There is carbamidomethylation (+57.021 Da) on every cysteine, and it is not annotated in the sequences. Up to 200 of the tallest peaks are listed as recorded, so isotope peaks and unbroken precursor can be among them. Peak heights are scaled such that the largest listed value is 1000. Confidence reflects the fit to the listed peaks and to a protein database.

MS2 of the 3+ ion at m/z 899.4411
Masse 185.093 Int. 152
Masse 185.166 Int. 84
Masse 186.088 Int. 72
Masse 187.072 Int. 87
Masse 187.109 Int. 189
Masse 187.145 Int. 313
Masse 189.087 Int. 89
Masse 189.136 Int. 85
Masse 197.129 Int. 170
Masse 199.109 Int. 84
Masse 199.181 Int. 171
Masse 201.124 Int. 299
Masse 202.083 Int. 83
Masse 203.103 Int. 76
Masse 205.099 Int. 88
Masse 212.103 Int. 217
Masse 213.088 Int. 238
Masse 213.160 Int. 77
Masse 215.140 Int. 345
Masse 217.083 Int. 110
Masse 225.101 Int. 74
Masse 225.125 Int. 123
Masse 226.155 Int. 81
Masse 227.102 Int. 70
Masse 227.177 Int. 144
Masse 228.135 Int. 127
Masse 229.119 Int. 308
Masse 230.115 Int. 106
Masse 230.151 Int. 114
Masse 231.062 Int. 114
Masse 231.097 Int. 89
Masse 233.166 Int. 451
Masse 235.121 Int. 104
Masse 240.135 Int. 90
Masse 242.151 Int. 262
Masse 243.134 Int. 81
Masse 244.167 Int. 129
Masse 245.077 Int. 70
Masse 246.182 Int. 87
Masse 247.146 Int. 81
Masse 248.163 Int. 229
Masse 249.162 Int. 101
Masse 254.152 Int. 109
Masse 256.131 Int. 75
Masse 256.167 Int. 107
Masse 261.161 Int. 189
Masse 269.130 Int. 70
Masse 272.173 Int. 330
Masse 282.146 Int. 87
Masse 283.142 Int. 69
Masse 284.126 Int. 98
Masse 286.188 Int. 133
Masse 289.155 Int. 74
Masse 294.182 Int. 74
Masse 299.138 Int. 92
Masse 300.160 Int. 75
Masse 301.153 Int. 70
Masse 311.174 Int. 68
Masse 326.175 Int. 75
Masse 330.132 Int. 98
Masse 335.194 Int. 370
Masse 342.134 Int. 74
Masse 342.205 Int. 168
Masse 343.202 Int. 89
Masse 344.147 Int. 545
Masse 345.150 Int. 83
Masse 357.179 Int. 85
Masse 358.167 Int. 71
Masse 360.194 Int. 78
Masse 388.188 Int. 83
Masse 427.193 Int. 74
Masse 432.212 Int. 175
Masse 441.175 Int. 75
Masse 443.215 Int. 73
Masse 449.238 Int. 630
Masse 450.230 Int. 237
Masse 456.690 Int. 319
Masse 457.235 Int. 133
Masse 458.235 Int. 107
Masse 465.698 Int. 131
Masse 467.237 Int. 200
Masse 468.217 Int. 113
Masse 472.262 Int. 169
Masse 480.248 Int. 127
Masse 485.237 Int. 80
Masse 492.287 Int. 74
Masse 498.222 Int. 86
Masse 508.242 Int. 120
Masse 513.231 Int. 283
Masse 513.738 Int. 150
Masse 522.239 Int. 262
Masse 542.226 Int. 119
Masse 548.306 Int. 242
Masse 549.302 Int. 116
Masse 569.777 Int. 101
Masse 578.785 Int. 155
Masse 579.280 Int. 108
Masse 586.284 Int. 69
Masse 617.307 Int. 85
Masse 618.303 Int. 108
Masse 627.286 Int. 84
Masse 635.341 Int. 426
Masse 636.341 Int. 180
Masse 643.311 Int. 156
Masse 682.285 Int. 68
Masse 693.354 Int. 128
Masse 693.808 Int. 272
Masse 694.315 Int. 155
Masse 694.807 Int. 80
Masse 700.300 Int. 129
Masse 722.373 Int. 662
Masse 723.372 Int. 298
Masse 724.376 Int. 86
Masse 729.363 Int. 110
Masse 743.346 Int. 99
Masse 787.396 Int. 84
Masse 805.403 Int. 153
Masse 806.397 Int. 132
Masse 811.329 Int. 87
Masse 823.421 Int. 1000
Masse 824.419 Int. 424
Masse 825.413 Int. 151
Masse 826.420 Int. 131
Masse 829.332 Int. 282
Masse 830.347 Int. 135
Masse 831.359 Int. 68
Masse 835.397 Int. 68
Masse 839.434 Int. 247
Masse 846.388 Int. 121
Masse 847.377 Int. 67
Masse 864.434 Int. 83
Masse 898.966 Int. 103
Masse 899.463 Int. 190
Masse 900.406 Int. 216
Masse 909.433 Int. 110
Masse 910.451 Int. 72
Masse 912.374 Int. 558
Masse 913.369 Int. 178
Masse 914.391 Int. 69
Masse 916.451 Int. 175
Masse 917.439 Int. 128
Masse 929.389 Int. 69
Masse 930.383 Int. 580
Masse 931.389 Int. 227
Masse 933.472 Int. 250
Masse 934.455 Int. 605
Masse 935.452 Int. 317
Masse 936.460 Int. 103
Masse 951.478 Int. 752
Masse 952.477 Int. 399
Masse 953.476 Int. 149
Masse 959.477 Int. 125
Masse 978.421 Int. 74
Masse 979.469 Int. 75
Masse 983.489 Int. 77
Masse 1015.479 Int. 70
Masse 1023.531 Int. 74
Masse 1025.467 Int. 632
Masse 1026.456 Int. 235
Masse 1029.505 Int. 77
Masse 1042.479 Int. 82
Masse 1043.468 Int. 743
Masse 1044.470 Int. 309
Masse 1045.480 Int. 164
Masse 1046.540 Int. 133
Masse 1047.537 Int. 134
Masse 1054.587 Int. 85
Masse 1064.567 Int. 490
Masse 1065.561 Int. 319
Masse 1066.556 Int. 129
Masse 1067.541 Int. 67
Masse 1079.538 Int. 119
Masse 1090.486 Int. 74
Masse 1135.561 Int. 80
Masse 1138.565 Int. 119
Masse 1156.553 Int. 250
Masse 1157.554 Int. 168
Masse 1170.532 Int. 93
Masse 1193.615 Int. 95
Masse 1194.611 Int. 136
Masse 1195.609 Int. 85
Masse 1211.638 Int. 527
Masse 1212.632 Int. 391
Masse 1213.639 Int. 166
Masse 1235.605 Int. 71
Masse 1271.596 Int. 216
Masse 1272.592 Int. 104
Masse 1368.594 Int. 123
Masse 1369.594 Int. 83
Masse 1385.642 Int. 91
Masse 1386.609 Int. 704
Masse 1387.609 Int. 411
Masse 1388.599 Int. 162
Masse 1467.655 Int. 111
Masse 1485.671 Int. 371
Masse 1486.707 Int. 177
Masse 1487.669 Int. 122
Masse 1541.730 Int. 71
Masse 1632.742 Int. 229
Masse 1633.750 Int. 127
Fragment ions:
| m/z | ion |
|---|---|
| 248.16 | y2 |
| 335.19 | y3 |
| 449.24 | y4 |
| 225.13 | y4^2+ |
| 548.31 | y5 |
| 635.34 | y6 |
| 722.37 | y7 |
| 823.42 | y8 |
| 951.48 | y9 |
| 1064.57 | y10 |
| 1211.64 | y11 |
| 217.08 | b2 |
| 441.18 | b4 |
| 542.23 | b5 |
| 700.30 | b7 |
| 829.33 | b8 |
| 930.38 | b9 |
| 465.70 | b9^2+ |
| 1043.47 | b10 |
| 522.24 | b10^2+ |
| 1156.55 | b11 |
| 578.79 | b11^2+ |
| 1271.60 | b12 |
| 1386.61 | b13 |
| 693.81 | b13^2+ |
| 1485.67 | b14 |
| 743.35 | b14^2+ |
| 1632.74 | b15 |
| 230.15 | y2-H2O |
| 432.21 | y4-NH3 |
| 618.30 | y6-NH3 |
| 805.40 | y8-H2O |
| 933.47 | y9-H2O |
| 934.46 | y9-NH3 |
| 467.24 | y9-H2O^2+ |
| 1046.54 | y10-H2O |
| 1047.54 | y10-NH3 |
| 1193.62 | y11-H2O |
| 1194.61 | y11-NH3 |
| 682.29 | b7-H2O |
| 342.13 | b7-NH3^2+ |
| 811.33 | b8-H2O |
| 912.37 | b9-H2O |
| 456.69 | b9-H2O^2+ |
| 1025.47 | b10-H2O |
| 1026.46 | b10-NH3 |
| 513.23 | b10-H2O^2+ |
| 569.78 | b11-H2O^2+ |
| 627.29 | b12-H2O^2+ |
| 1368.59 | b13-H2O |
| 1467.66 | b14-H2O |
| 979.47 | b18-NH3^2+ |
| 189.09 | a2 |
| 1015.48 | a10 |
| 187.11 | int. SV |
| 187.15 | int. TL-CO |
| 197.13 | int. TL-H2O |
| 199.18 | int. LL-CO |
| 201.12 | int. LD-CO |
| 202.08 | int. NS |
| 203.10 | int. TE-CO |
| 212.10 | int. QT-H2O |
| 213.09 | int. TE-H2O |
| 215.14 | int. TL |
| 225.10 | int. SH |
| 227.18 | int. LL |
| 229.12 | int. LD |
| 230.12 | int. QT |
| 231.06 | int. DD |
| 231.10 | int. TE |
| 233.17 | int. FI-CO |
| 242.15 | int. IQ |
| 247.15 | int. VF |
| 261.16 | int. FI |
| 283.14 | int. SVN-H2O |
| 301.15 | int. SVN |
| 330.13 | int. DDV |
| 342.21 | int. LLD |
| 343.20 | int. IQT |
| 344.15 | int. LDD |
| 388.19 | int. SSVN |
| 443.22 | int. LDDV |
| 457.24 | int. LLDD |
| 345.15 | int. LDD isotope |
| 513.74 | b10-H2O^2+ isotope |
| 636.34 | y6 isotope |
| 694.32 | b13^2+ isotope |
| 723.37 | y7 isotope |
| 724.38 | y7 2nd isotope |
| 824.42 | y8 isotope |
| 913.37 | b9-H2O isotope |
| 931.39 | b9 isotope |
| 935.45 | y9-NH3 isotope |
| 936.46 | y9-NH3 2nd isotope |
| 952.48 | y9 isotope |
| 953.48 | y9 2nd isotope |
| 1044.47 | b10 isotope |
| 1045.48 | b10 2nd isotope |
| 1065.56 | y10 isotope |
| 1066.56 | y10 2nd isotope |
| 1157.55 | b11 isotope |
| 1195.61 | y11-NH3 isotope |
| 1212.63 | y11 isotope |
| 1213.64 | y11 2nd isotope |
| 1272.59 | b12 isotope |
| 1369.59 | b13-H2O isotope |
| 1387.61 | b13 isotope |
| 1633.75 | b15 isotope |
Sequence: N[+0.9840]TSHTGTETLLDDVFIQTSSVNSTK
Probability correct: 95%
Modified residues: deamidation on N1 | Explained intensity: 73% | Cleavages seen: 20 of 24 | Residues whose order the peaks leave open: N1-T2, S3-H4, G6-T7, T24-K25

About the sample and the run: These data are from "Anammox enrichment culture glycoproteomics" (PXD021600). The study covers Candidatus Kuenenia stuttgartensis and Candidatus Brocadia sapporoensis. Enzyme: trypsin. The fragmentation method was HCD, and the measurements were made on Q Exactive.